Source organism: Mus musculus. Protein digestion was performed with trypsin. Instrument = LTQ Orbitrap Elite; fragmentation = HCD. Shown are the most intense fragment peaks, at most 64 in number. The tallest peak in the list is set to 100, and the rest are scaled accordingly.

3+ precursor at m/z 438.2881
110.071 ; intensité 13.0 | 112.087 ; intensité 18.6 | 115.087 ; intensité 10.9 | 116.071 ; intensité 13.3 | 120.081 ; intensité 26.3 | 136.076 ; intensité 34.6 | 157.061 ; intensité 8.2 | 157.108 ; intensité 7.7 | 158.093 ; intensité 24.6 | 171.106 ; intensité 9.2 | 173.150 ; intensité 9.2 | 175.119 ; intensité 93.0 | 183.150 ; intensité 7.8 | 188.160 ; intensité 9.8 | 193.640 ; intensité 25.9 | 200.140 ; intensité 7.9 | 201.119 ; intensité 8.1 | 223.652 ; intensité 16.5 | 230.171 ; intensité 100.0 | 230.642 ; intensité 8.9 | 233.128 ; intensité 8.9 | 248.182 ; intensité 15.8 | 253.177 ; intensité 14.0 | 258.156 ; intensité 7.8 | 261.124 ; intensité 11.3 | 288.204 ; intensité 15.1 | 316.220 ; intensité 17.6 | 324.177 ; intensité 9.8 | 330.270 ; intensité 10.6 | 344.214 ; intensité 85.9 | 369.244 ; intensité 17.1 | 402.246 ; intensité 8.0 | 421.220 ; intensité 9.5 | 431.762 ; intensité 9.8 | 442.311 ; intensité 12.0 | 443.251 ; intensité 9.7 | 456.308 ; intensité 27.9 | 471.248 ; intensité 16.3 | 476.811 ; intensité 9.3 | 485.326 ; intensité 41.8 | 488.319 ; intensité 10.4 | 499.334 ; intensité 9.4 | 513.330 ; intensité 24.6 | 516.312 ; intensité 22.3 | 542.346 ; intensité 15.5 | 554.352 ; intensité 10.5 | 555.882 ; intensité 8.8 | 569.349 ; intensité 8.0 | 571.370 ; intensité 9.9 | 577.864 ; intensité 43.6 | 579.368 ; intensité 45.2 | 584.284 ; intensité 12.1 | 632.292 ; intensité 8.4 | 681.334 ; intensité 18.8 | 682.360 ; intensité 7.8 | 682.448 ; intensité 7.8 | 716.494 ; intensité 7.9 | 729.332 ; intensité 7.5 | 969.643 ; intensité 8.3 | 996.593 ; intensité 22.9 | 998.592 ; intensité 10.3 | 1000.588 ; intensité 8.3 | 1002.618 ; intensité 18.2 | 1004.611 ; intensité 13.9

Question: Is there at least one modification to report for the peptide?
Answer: Yes, report a TMT 6/10/11-plex tag on the N-terminus and a TMT 6/10/11-plex tag on K4.

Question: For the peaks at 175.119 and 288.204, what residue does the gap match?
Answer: Delta = 113.085; match: leucine or isoleucine (L/I) (residue mass 113.084).

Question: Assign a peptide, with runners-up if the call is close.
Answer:
1. (tmt)-NPLK(tmt)NLR (0.98)

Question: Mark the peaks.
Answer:
ion	m/z
immonium R-NH3	112.087
y1-H2O	157.108
y1-NH3	158.093
y1	175.119
whole tag	230.171
y2	288.204
a1	316.220
b1	344.214
y3	402.246
b4++	456.308
y6-NH3++	476.811
y6++	485.326
b5++	513.330
b3	554.352
int(PLK(tmt)N)	682.448
y6	969.643